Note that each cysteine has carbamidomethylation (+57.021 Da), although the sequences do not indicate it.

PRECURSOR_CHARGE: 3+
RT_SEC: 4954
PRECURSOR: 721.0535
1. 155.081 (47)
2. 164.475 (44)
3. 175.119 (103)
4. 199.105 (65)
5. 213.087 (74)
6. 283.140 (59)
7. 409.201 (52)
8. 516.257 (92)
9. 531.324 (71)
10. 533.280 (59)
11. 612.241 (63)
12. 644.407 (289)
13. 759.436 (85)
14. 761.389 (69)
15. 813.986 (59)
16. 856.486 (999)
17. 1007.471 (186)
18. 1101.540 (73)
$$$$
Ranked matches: {"[+26.0157]-QQIHVEMDVAKPDLTAALR": "90%"}
Mass error: +1.2 ppm
Backbone bonds with an ion: 10 of 18
From protein: Glial fibrillary acidic protein (GFAP, A0ABI7WV05)
Taxon: Felis catus
Measured neutral mass: 2160.139 Da
Order not shown by the fragments: I3-H4, V5-E6, M7-D8, V9-K11, T15-L18
Fragment matches: y8 856.486, y6 644.407, b8 1007.471, y1 175.119, b4-NH3 516.257, y7 759.436, int(PD) 213.087, y5 531.324, b6 761.389, b4 533.280, b2 283.140, b1 155.081

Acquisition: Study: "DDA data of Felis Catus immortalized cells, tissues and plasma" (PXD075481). Origin (species): Felis catus. Recorded for this sample: material: brain tissue; health: healthy. Protein digestion was performed with trypsin. MS/MS on Q Exactive HF, fragmentation by HCD.